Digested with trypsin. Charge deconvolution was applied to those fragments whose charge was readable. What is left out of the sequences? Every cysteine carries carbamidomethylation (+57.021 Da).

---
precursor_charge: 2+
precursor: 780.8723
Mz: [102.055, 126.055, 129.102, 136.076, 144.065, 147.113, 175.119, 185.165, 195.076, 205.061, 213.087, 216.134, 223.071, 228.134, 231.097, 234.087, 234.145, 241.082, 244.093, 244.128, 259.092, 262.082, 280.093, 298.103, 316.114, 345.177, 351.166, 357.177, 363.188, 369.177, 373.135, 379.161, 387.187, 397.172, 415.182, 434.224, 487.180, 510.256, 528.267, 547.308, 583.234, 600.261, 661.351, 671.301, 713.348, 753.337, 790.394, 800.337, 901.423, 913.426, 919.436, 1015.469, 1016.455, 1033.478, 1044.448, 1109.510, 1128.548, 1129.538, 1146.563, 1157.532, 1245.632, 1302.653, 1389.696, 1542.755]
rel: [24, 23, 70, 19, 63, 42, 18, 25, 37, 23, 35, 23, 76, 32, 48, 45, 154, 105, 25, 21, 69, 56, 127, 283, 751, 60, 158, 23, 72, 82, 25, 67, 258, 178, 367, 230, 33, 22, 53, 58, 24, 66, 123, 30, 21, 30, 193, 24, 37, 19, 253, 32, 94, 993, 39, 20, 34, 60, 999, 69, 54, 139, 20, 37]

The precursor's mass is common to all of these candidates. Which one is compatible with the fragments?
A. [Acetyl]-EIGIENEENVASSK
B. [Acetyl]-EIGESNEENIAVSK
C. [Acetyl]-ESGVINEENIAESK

C, which is [Acetyl]-ESGVINEENIAESK.

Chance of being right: 85%
Peak labels: {"147.113": "y1", "234.145": "y2", "363.188": "y3", "434.224": "y4", "547.308": "y5", "661.351": "y6", "790.394": "y7", "919.436": "y8", "1033.478": "y9", "1146.563": "y10", "1245.632": "y11", "1302.653": "y12", "1389.696": "y13", "259.092": "b2", "316.114": "b3", "415.182": "b4", "528.267": "b5", "129.102": "y1-H2O", "216.134": "y2-H2O", "345.177": "y3-H2O", "387.187": "y7-NH3++", "901.423": "y8-H2O", "1015.469": "y9-H2O", "1016.455": "y9-NH3", "1128.548": "y10-H2O", "1129.538": "y10-NH3", "241.082": "b2-H2O", "298.103": "b3-H2O", "397.172": "b4-H2O", "510.256": "b5-H2O", "753.337": "b7-H2O", "1109.510": "b10-H2O", "144.065": "a1", "231.097": "a2", "228.134": "internal IN", "244.093": "internal NE", "244.128": "internal SGV", "357.177": "internal INE", "373.135": "internal NEE", "487.180": "internal NEEN", "102.055": "E immonium"}